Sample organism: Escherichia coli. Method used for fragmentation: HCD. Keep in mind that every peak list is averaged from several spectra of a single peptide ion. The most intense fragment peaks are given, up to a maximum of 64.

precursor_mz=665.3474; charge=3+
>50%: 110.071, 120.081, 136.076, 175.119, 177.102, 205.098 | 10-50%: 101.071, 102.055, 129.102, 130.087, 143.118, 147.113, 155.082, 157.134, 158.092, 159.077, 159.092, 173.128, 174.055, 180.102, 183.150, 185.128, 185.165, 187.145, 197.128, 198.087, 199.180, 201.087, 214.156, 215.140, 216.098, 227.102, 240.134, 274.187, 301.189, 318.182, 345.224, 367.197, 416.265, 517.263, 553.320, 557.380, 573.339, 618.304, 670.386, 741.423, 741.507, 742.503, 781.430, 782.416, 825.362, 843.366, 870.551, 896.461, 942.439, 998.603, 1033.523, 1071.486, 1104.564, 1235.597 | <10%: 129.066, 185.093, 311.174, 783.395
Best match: GFLIGSALMAHDDLHAAVR (confident, 99%)
Molecular formula: C88H140N26O25S; Calculated monoisotopic mass: 1993.0204 Da; Explained intensity: 55%; Bond coverage: 12 of 18; Source protein: Tryptophan biosynthesis protein TrpCF (trpC, P00909); Location: 233-251; Organism: Escherichia coli; Order taken from the database: G1-F2, I4-L8, D13-L14
Fragment matches: 120.081 immonium F, 175.119 y1, 205.098 b2, 110.071 immonium H, 177.102 a2, 157.134 AL-CO internal, 1033.523 y9, 198.087 GSA-H2O internal, 1104.564 y10, 896.461 y8, 185.128 AL internal, 1235.597 y11, 318.182 b3, 216.098 GSA internal, 781.430 y7, 517.263 y9(2+), 618.304 y11(2+), 159.077 SA internal, 158.092 y1-NH3, 553.320 y5, 345.224 y3, 416.265 y4, 274.187 y2, 741.423 b8-H2O